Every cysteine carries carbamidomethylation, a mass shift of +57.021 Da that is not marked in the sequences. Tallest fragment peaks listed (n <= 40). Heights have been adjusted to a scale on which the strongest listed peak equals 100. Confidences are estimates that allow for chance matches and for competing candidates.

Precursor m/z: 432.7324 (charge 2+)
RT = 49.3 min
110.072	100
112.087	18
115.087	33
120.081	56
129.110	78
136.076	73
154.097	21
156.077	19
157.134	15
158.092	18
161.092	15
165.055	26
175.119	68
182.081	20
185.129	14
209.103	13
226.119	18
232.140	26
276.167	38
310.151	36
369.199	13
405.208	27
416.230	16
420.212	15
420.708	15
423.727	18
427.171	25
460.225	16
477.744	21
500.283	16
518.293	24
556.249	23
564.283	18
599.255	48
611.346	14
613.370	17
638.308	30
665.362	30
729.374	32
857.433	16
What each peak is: 175.119 y(1) +R | 276.167 y(2) +T | 405.208 y(3) +E | 518.293 y(4) +L | 665.362 y(5) +F | 158.092 y(1)-NH3 | 500.283 y(4)-H2O | 423.727 precursor-H2O++ | 112.087 imm. R-NH3 | 120.081 imm. F
Proposed sequence: QAFLETR
Certainty: firm, 99%
Alternatives: none found
PTMs: none
Theoretical neutral mass: 863.4501 Da
Share of listed intensity explained: 28%
Cleavages seen: 5 of 6
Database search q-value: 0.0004
Protein match: Adenylate cyclase type 8 (ADCY8, P40145)
Residues: 348-354
Taxon: Homo sapiens

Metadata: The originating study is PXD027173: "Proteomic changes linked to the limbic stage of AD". organism=Homo sapiens. The sample: material: brain tissue, entorhinal cortex; clinical group: Alzheimer's disease (Braak stage III-IV); extract: NAS-d3 chemical acetylation, unenriched peptides (global proteome and acetylome). The digest was prepared with trypsin. Fragmentation: HCD; instrument: Q Exactive HF.